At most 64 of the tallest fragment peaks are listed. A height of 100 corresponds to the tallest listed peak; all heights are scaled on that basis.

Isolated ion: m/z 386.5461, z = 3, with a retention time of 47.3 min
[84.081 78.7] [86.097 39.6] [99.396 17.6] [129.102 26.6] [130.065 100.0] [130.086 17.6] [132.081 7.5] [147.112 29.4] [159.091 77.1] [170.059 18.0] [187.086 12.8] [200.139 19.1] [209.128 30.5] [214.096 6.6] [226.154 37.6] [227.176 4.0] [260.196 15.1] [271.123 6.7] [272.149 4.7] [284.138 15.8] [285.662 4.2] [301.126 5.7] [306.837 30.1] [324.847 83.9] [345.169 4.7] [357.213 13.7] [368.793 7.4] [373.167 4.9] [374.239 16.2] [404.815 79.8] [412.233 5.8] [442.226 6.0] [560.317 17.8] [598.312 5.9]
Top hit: KPWWWNLK - confident, 98%
Mods: none
Precursor mass error: -1.5 ppm
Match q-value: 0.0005
Peak labels: 84.081 (K-NH3 immonium); 86.097 (L/I immonium); 129.102 (y1-H2O); 130.086 (y1-NH3); 147.112 (y1); 159.091 (W immonium); 209.128 (b2-NH3); 226.154 (b2); 260.196 (y2); 272.149 (y4-NH3^2+); 357.213 (y3-NH3); 374.239 (y3); 412.233 (b3); 560.317 (y4); 598.312 (b4)

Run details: Organism(s): Xenopus laevis. Cleaved with trypsin. MS/MS acquired on Q Exactive Plus.